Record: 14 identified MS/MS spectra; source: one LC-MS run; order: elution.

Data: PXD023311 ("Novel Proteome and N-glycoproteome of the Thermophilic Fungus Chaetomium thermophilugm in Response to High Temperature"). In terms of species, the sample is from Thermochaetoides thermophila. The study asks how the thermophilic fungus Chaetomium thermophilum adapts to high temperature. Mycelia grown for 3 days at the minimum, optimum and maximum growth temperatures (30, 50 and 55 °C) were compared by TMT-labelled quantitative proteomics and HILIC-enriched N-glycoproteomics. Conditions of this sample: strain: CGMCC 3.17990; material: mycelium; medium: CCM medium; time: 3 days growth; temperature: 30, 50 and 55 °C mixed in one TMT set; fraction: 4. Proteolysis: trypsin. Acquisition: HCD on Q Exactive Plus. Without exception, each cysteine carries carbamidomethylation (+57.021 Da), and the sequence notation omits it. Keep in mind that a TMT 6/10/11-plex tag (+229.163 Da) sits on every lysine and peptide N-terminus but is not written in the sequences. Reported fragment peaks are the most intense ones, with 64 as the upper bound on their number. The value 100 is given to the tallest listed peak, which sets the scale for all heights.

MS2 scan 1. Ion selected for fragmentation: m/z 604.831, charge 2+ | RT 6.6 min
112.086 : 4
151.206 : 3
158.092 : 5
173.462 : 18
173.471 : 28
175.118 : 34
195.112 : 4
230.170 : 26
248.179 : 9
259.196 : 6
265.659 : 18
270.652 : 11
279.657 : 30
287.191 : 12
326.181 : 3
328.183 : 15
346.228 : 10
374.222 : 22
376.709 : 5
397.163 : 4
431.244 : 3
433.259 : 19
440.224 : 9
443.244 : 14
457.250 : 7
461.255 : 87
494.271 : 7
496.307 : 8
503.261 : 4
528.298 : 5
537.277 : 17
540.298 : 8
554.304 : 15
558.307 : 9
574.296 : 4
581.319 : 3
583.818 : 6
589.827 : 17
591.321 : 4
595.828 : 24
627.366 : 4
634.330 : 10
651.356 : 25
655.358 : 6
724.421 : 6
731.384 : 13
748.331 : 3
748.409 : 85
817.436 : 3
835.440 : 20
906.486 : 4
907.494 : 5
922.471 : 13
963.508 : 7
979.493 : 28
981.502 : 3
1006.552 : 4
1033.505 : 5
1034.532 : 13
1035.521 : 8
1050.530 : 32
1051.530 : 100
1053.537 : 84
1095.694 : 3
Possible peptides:
1) GSSPPPPGGAR (99%)
Modifications: only the fixed ones
Fragment ions:
m/z 461.255: b3
m/z 748.409: y8
m/z 175.118: y1
m/z 230.170: tag ion
m/z 651.356: y7
m/z 595.828: prec-H2O^2
m/z 374.222: b2
m/z 835.440: y9
m/z 433.259: a3
m/z 537.277: y6-NH3
m/z 554.304: y6
m/z 443.244: b3-H2O
m/z 731.384: y8-NH3
m/z 922.471: y10
m/z 287.191: b1
m/z 634.330: y7-NH3
m/z 346.228: a2
m/z 440.224: y5-NH3
m/z 558.307: b4
m/z 540.298: b4-H2O
m/z 963.508: b9
m/z 457.250: y5
m/z 655.358: b5
m/z 259.196: a1
m/z 158.092: y1-NH3
m/z 195.112: PP internal
m/z 627.366: a5
m/z 503.261: PPPPGG internal
m/z 112.086: Imm-R-NH3
m/z 906.486: b8
m/z 817.436: y9-H2O
m/z 326.181: y7^2

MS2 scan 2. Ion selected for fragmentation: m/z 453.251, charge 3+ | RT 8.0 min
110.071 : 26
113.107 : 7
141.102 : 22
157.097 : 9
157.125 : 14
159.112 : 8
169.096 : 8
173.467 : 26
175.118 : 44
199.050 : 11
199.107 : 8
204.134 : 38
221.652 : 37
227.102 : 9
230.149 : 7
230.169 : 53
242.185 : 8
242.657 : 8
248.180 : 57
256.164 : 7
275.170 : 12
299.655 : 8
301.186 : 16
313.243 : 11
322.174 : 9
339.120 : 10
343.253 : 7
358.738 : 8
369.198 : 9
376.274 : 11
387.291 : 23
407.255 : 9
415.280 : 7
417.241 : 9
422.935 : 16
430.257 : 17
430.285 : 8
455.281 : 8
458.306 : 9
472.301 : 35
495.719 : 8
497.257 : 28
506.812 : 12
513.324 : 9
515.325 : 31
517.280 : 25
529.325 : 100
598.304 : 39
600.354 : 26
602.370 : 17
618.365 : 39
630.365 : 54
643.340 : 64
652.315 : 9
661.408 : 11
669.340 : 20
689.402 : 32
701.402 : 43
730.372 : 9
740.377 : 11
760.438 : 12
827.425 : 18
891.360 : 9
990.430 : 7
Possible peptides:
1) ISTSAATGQHR (99%)
Modifications: only the fixed ones
Fragment ions:
m/z 230.169: tag ion
m/z 175.118: y1
m/z 618.365: b4
m/z 598.304: y5
m/z 689.402: b5
m/z 497.257: y4
m/z 110.071: Imm-H
m/z 600.354: b4-H2O
m/z 669.340: y6
m/z 760.438: b6
m/z 661.408: a5
m/z 740.377: y7
m/z 513.324: b3-H2O
m/z 652.315: y6-NH3
m/z 430.285: b2
m/z 299.655: y5^2
m/z 343.253: b1

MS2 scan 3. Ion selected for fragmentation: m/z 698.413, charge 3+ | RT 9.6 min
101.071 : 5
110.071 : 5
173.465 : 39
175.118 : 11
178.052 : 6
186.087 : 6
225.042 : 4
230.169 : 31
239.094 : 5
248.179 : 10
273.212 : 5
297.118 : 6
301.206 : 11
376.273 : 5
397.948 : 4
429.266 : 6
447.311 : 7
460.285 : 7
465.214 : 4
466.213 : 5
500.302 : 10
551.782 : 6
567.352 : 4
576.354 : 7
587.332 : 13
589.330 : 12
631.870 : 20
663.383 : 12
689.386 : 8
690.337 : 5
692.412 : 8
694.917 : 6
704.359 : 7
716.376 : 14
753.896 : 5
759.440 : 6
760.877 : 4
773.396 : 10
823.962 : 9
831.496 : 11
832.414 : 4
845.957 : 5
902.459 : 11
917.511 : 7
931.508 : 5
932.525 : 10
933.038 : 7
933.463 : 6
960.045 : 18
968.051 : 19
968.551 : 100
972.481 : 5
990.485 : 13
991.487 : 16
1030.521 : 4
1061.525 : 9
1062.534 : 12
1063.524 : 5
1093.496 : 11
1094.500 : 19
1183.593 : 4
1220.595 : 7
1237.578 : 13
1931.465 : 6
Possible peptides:
1) KEDEAKEEAK (90%)
Modifications: only the fixed ones
Fragment ions:
m/z 230.169: tag ion
m/z 631.870: y7^2
m/z 831.496: b3
m/z 823.962: b8^2
m/z 689.386: y8^2
m/z 692.412: prec-H2O^3
m/z 447.311: y2
m/z 576.354: y3
m/z 759.440: b7^2
m/z 694.917: b6^2
m/z 376.273: y1
m/z 567.352: y6^2
Probable co-eluting peptide: AQASEGQQAGTQNEALTR/3 at m/z 697.02, with y1 175.118, b2 429.266, y4 460.285, b3 500.302, b4 587.332, y5 589.330, b5 716.376, b6 773.396

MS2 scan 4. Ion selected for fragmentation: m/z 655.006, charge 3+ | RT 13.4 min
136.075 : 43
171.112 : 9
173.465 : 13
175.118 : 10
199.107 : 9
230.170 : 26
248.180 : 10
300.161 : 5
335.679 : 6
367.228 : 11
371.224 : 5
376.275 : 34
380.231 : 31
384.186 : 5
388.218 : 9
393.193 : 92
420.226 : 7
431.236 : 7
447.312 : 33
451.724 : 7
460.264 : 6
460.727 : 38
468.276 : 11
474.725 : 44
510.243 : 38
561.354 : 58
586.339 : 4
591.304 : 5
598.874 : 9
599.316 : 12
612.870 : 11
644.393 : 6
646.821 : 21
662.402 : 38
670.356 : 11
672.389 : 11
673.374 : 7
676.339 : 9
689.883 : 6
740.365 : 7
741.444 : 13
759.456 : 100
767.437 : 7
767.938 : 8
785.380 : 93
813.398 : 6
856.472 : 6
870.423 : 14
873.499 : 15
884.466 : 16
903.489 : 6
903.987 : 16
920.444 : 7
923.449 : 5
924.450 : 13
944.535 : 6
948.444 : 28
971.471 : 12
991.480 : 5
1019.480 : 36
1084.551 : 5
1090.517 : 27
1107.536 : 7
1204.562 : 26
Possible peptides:
1) HTMADYAANPTNAK (99%)
Modifications: only the fixed ones
Fragment ions:
m/z 759.456: y5
m/z 785.380: b5
m/z 393.193: b5^2
m/z 561.354: y3
m/z 474.725: b6^2
m/z 136.075: Imm-Y
m/z 662.402: y4
m/z 510.243: b7^2
m/z 1019.480: b7
m/z 376.275: y1
m/z 447.312: y2
m/z 380.231: y5^2
m/z 948.444: b6
m/z 1090.517: b8
m/z 230.170: tag ion
m/z 1204.562: b9
m/z 873.499: y6
m/z 741.444: y5-H2O
m/z 599.316: b3
m/z 367.228: b1
m/z 468.276: b2
m/z 670.356: b4
m/z 199.107: PT internal
m/z 171.112: PT-CO internal
m/z 920.444: a6
m/z 335.679: b4^2
m/z 944.535: y7
m/z 856.472: y6-NH3
m/z 644.393: y4-H2O
m/z 384.186: b5-H2O^2
m/z 300.161: b3^2
m/z 991.480: a7
m/z 371.224: y5-H2O^2

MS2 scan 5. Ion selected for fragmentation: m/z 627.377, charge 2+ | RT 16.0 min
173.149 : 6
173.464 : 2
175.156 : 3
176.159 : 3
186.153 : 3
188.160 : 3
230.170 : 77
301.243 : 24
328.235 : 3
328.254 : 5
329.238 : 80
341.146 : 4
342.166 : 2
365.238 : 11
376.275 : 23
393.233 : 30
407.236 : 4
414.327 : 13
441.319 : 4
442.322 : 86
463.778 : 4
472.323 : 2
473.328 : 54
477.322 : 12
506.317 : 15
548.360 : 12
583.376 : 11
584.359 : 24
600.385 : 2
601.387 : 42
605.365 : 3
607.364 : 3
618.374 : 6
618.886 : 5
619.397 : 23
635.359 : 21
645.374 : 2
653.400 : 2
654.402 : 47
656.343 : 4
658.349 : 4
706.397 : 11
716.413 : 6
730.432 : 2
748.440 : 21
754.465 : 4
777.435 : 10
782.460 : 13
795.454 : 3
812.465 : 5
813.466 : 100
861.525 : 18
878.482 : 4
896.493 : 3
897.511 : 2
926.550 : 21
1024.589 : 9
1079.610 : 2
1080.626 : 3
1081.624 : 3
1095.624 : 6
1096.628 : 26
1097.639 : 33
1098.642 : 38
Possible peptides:
1) YIEAATK (99%)
Modifications: only the fixed ones
Fragment ions:
m/z 230.170: tag ion
m/z 601.387: y4-H2O
m/z 393.233: b1
m/z 376.275: y1
m/z 619.397: y4
m/z 635.359: b3
m/z 748.440: y5
m/z 861.525: y6
m/z 506.317: b2
m/z 548.360: y3
m/z 477.322: y2
m/z 706.397: b4
m/z 365.238: a1
m/z 777.435: b5
m/z 618.374: prec-H2O^2
m/z 878.482: b6
m/z 607.364: a3
m/z 730.432: y5-H2O

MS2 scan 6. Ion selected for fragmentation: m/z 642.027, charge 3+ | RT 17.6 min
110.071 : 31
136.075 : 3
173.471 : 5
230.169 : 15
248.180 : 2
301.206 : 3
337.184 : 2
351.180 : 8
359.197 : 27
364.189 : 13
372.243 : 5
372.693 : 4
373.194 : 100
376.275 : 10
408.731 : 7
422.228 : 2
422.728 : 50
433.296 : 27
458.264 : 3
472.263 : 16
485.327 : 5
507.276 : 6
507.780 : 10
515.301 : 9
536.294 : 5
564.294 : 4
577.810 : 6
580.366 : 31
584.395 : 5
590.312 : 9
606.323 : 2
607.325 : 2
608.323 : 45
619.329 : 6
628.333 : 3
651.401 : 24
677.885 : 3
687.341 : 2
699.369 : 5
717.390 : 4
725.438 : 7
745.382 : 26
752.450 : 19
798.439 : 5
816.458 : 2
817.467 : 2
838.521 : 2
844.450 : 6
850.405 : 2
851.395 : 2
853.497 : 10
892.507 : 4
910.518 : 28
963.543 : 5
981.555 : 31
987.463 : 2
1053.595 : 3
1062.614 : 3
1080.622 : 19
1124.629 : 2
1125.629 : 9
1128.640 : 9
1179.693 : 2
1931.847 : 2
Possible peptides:
1) GGYTHVVAGTTAFGK (99%)
Modifications: only the fixed ones
Fragment ions:
m/z 373.194: b5^2
m/z 422.728: b6^2
m/z 608.323: b4
m/z 110.071: Imm-H
m/z 580.366: y3
m/z 981.555: y8
m/z 910.518: y7
m/z 433.296: y2
m/z 745.382: b5
m/z 651.401: y4
m/z 1080.622: y9
m/z 752.450: y5
m/z 472.263: b7^2
m/z 230.169: tag ion
m/z 364.189: b5-H2O^2
m/z 507.780: b8^2
m/z 853.497: y6
m/z 376.275: y1
m/z 590.312: b4-H2O
m/z 844.450: b6
m/z 507.276: b3
m/z 577.810: b10-H2O^2
m/z 963.543: y8-H2O
m/z 536.294: b9^2
m/z 892.507: y7-H2O
m/z 717.390: a5
m/z 628.333: b11-H2O^2
m/z 136.075: Imm-Y
m/z 1062.614: y9-H2O
m/z 1179.693: y10
m/z 816.458: a6

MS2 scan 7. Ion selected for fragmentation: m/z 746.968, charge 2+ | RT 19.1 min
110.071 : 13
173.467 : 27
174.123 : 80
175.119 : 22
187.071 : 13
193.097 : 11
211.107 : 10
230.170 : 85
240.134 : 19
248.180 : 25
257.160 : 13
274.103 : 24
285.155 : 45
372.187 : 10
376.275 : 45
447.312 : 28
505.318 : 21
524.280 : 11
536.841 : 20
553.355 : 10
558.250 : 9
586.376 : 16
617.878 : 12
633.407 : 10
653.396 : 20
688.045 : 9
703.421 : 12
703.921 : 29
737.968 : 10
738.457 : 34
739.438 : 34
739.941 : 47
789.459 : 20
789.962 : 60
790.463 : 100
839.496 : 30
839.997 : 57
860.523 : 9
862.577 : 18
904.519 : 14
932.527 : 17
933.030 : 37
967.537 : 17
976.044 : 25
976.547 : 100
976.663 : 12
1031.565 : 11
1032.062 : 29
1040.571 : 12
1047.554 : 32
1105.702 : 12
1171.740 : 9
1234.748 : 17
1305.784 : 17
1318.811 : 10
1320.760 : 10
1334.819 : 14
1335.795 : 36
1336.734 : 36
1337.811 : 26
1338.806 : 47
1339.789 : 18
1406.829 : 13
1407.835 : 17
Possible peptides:
1) SKGEVLVFR (90%)
Modifications: only the fixed ones
Fragment ions:
m/z 230.170: tag ion
m/z 738.457: prec-NH3^2
m/z 175.119: y1
m/z 536.841: b6^2
m/z 586.376: b7^2
m/z 633.407: y5
m/z 1318.811: b8
m/z 860.523: b4
m/z 1171.740: b7

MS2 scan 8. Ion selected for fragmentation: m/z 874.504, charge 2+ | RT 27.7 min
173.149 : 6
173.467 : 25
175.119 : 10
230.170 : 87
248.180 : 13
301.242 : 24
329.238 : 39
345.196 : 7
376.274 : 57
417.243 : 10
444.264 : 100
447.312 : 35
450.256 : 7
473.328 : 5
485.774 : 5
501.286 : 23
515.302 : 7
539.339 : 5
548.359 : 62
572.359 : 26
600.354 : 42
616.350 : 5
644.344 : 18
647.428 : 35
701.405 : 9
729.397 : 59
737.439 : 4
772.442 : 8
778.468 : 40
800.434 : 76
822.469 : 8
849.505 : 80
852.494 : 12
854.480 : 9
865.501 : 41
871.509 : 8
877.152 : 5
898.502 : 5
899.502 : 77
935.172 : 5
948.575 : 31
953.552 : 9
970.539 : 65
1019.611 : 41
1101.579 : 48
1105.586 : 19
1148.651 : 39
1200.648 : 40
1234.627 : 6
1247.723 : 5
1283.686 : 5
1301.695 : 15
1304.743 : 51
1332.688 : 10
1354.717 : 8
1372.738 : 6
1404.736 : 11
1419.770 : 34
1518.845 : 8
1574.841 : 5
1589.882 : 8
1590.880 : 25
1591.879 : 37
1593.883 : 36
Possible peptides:
1) VDGVEAVAMVTAK (99%)
Modifications: only the fixed ones
Fragment ions:
m/z 444.264: b2
m/z 230.170: tag ion
m/z 849.505: y6
m/z 899.502: b7
m/z 800.434: b6
m/z 970.539: b8
m/z 548.359: y3
m/z 729.397: b5
m/z 376.274: y1
m/z 1304.743: y11
m/z 1101.579: b9
m/z 600.354: b4
m/z 865.501: prec-H2O^2
m/z 1019.611: y8
m/z 1200.648: b10
m/z 778.468: y5
m/z 329.238: b1
m/z 1148.651: y9
m/z 647.428: y4
m/z 447.312: y2
m/z 1419.770: y12
m/z 948.575: y7
m/z 572.359: a4
m/z 301.242: a1
m/z 501.286: b3
m/z 1301.695: b11
m/z 701.405: a5
m/z 871.509: a7
m/z 1354.717: b12-H2O
m/z 772.442: a6
m/z 1372.738: b12
m/z 1283.686: b11-H2O
m/z 1247.723: y10

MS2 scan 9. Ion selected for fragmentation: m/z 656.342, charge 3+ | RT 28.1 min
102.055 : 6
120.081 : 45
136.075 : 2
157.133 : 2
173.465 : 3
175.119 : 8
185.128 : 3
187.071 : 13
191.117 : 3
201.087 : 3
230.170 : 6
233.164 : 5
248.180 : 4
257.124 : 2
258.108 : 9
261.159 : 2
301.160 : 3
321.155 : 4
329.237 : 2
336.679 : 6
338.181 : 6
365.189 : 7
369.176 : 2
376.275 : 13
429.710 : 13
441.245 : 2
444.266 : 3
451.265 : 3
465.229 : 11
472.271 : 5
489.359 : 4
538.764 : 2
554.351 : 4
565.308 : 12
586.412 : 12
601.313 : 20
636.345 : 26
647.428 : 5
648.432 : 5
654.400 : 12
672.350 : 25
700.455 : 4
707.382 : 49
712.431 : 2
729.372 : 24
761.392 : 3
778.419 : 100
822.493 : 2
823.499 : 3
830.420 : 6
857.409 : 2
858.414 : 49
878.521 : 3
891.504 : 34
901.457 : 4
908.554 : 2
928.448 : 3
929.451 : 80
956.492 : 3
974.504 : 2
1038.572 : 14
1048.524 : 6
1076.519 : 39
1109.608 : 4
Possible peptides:
1) NQEAGEAFIAAANIYR (99%)
Modifications: only the fixed ones
Fragment ions:
m/z 778.419: y7
m/z 929.451: b7
m/z 858.414: b6
m/z 707.382: y6
m/z 120.081: Imm-F
m/z 1076.519: b8
m/z 891.504: y8
m/z 636.345: y5
m/z 672.350: b4
m/z 729.372: b5
m/z 601.313: b3
m/z 1038.572: y9
m/z 187.071: GE internal
m/z 565.308: y4
m/z 258.108: QE internal
m/z 175.119: y1
m/z 230.170: tag ion
m/z 1048.524: a8
m/z 830.420: a6
m/z 338.181: y2
m/z 102.055: Imm-E
m/z 472.271: b2
m/z 233.164: FI-CO internal
m/z 901.457: a7
m/z 321.155: y2-NH3
m/z 1109.608: y10
m/z 201.087: EA internal
m/z 185.128: IA internal
m/z 761.392: y7-NH3
m/z 451.265: y3
m/z 261.159: FI internal
m/z 257.124: AAN internal
m/z 136.075: Imm-Y
m/z 157.133: IA-CO internal
Probable co-eluting peptide: VDPLPAAEGALNPIK/3 at m/z 655.06, with y1 376.275, b2 444.266, y2 489.359, y3 586.412, b4 654.400, y4 700.455, b6 822.493

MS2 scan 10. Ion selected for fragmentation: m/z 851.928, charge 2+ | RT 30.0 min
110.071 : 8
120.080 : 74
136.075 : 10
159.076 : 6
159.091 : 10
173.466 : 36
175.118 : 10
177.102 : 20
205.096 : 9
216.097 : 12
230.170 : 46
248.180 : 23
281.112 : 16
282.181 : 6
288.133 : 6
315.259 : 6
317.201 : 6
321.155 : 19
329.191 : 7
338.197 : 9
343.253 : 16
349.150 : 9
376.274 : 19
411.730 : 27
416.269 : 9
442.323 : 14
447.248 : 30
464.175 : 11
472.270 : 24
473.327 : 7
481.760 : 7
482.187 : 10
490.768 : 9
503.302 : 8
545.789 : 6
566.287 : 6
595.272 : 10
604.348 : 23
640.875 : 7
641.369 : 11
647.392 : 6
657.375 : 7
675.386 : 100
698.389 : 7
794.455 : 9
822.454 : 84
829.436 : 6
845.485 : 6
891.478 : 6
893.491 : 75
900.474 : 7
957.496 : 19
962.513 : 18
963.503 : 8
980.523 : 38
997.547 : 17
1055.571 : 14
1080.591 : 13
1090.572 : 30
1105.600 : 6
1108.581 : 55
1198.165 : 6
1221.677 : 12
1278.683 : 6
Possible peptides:
1) SVSTAFASQIGSGFD (99%)
Modifications: only the fixed ones
Fragment ions:
m/z 675.386: b5
m/z 822.454: b6
m/z 893.491: b7
m/z 120.080: Imm-F
m/z 1108.581: b9
m/z 230.170: tag ion
m/z 980.523: b8
m/z 1090.572: b9-H2O
m/z 604.348: b4
m/z 177.102: GF-CO internal
m/z 962.513: b8-H2O
m/z 281.112: y2
m/z 1080.591: a9
m/z 216.097: SQ internal
m/z 464.175: y5-H2O
m/z 482.187: y5
m/z 595.272: y6
m/z 349.150: GSGF internal
m/z 416.269: b2
m/z 205.096: GF internal
m/z 794.455: a6
m/z 503.302: b3
m/z 657.375: b5-H2O
m/z 159.076: AS internal
m/z 317.201: b1
m/z 647.392: a5
m/z 1278.683: b11

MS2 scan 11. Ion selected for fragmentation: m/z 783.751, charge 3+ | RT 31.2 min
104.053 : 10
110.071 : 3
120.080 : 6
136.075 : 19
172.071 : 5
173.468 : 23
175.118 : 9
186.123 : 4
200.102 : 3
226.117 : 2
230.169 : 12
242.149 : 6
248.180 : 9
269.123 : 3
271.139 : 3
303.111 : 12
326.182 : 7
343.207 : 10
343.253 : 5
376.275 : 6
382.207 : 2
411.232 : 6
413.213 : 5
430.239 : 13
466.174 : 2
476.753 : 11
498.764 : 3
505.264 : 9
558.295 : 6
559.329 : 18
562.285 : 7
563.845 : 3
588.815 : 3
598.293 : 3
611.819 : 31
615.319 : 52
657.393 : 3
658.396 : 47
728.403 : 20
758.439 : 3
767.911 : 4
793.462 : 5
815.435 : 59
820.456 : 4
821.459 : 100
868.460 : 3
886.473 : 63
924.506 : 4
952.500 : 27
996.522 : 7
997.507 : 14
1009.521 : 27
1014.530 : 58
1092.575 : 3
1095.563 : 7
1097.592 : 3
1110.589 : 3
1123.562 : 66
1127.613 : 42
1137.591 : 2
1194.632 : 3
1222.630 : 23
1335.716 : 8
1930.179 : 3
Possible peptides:
1) ITDVYMGNVLQASIGQSPAR (99%)
Modifications: only the fixed ones
Fragment ions:
m/z 821.459: b5
m/z 1123.562: b8
m/z 886.473: y9
m/z 815.435: y8
m/z 1014.530: y10
m/z 615.319: y6
m/z 658.396: b4
m/z 1127.613: y11
m/z 1009.521: b7
m/z 952.500: b6
m/z 1222.630: b9
m/z 728.403: y7
m/z 136.075: Imm-Y
m/z 559.329: b3
m/z 997.507: y10-NH3
m/z 430.239: y4
m/z 230.169: tag ion
m/z 303.111: MGN internal
m/z 104.053: Imm-M
m/z 343.207: y3
m/z 175.118: y1
m/z 1335.716: b10
m/z 326.182: y3-NH3
m/z 996.522: y10-H2O
m/z 1095.563: a8
m/z 558.295: y5
m/z 242.149: LQ internal
m/z 172.071: GN internal
m/z 793.462: a5
m/z 343.253: b1
m/z 413.213: y4-NH3
m/z 924.506: a6
m/z 498.764: y10-H2O^2
m/z 868.460: y9-H2O
m/z 1110.589: y11-NH3
m/z 271.139: y5-NH3^2
m/z 200.102: QA internal
m/z 1194.632: a9
m/z 598.293: y6-NH3
m/z 466.174: YMGN internal

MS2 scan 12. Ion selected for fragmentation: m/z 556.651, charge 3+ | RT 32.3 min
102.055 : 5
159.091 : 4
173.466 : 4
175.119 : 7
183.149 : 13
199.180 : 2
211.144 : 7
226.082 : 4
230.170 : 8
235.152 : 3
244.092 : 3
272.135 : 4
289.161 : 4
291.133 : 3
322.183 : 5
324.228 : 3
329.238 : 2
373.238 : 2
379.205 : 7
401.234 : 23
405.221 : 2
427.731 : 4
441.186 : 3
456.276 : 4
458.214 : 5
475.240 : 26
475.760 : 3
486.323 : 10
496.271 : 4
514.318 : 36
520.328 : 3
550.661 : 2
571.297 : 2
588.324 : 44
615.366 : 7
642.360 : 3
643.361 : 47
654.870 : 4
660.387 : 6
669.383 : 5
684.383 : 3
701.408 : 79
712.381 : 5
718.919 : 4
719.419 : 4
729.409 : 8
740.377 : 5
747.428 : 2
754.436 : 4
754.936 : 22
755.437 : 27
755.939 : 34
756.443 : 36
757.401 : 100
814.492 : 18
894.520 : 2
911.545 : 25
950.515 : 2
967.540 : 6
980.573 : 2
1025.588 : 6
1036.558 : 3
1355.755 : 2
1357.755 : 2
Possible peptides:
1) GNLENPLLLWNR (99%)
Modifications: only the fixed ones
Fragment ions:
m/z 757.401: b5
m/z 701.408: y5
m/z 643.361: b4
m/z 588.324: y4
m/z 514.318: b3
m/z 475.240: y3
m/z 911.545: y7
m/z 401.234: b2
m/z 814.492: y6
m/z 183.149: PL-CO internal
m/z 486.323: a3
m/z 230.170: tag ion
m/z 729.409: a5
m/z 615.366: a4
m/z 211.144: PL internal
m/z 175.119: y1
m/z 1025.588: y8
m/z 967.540: b7
m/z 102.055: Imm-E
m/z 740.377: b5-NH3
m/z 458.214: y3-NH3
m/z 272.135: y2-NH3
m/z 159.091: Imm-W
m/z 289.161: y2
m/z 456.276: y7^2
m/z 226.082: EN-H2O internal
m/z 684.383: y5-NH3
m/z 324.228: PLL internal
m/z 244.092: EN internal
m/z 950.515: b7-NH3
m/z 571.297: y4-NH3
m/z 894.520: y7-NH3
m/z 373.238: a2

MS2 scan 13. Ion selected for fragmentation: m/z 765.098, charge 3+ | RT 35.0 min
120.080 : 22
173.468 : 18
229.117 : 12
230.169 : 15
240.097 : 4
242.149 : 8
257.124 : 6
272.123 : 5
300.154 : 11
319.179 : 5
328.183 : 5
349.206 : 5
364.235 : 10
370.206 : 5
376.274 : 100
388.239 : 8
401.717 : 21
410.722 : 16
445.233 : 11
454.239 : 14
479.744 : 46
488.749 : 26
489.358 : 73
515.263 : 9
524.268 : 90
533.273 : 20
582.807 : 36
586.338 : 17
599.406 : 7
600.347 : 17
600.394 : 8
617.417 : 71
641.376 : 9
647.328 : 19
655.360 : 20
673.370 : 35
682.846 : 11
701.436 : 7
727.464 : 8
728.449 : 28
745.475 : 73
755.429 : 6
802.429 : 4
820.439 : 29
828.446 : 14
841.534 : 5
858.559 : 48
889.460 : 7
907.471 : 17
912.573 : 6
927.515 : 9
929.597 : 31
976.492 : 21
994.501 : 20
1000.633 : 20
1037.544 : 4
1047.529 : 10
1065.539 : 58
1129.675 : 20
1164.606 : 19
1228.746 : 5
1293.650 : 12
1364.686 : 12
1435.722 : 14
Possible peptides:
1) ASPTSFSSAVEAALQQIK (99%)
Modifications: only the fixed ones
Fragment ions:
m/z 376.274: y1
m/z 745.475: y4
m/z 489.358: y2
m/z 617.417: y3
m/z 1065.539: b9
m/z 858.559: y5
m/z 673.370: b5
m/z 929.597: y6
m/z 820.439: b6
m/z 728.449: y4-NH3
m/z 120.080: Imm-F
m/z 976.492: b8-H2O
m/z 994.501: b8
m/z 1000.633: y7
m/z 1129.675: y8
m/z 655.360: b5-H2O
m/z 1164.606: b10
m/z 586.338: b4
m/z 907.471: b7
m/z 230.169: tag ion
m/z 1435.722: b13
m/z 1364.686: b12
m/z 229.117: VE internal
m/z 1293.650: b11
m/z 300.154: AVE internal
m/z 1047.529: b9-H2O
m/z 388.239: b2
m/z 727.464: y4-H2O
m/z 600.394: y3-NH3
m/z 242.149: LQ internal
m/z 889.460: b7-H2O
m/z 599.406: y3-H2O
m/z 257.124: QQ internal
m/z 912.573: y6-NH3
m/z 272.123: EAA internal
m/z 1228.746: y9
m/z 841.534: y5-NH3
m/z 370.206: LQQ internal
m/z 802.429: b6-H2O
m/z 1037.544: a9

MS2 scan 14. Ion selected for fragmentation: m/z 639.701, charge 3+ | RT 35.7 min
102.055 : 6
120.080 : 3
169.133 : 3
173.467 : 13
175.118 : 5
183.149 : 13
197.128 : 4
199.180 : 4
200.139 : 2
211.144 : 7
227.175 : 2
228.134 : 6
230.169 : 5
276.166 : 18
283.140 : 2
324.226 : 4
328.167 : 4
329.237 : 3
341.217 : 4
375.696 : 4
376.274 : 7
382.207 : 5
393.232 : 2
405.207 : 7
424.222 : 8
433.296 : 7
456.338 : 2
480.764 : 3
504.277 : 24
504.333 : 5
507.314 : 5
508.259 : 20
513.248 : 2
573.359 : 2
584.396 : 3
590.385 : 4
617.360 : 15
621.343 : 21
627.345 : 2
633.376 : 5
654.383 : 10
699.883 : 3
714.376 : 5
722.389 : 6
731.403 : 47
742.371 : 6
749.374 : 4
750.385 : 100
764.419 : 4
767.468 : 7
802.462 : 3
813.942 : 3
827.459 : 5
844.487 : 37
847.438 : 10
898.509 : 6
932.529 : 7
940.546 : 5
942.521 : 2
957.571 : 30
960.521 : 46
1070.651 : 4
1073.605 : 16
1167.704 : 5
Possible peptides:
1) YDIEPILLNIVETR (99%)
Modifications: only the fixed ones
Fragment ions:
m/z 750.385: b4
m/z 731.403: y6
m/z 960.521: b6
m/z 844.487: y7
m/z 957.571: y8
m/z 504.277: y4
m/z 621.343: b3
m/z 508.259: b2
m/z 276.166: y2
m/z 1073.605: b7
m/z 617.360: y5
m/z 183.149: PI-CO internal
m/z 847.438: b5
m/z 932.529: a6
m/z 211.144: PI internal
m/z 405.207: y3
m/z 228.134: LN internal
m/z 102.055: Imm-E
m/z 722.389: a4
m/z 175.118: y1
m/z 714.376: y6-NH3
m/z 1167.704: y10
m/z 230.169: tag ion
m/z 827.459: y7-NH3
m/z 940.546: y8-NH3
m/z 341.217: LLN internal
m/z 324.226: PIL internal
m/z 1070.651: y9
m/z 199.180: IL-CO internal
m/z 200.139: LN-CO internal
m/z 227.175: IL internal
m/z 393.232: b1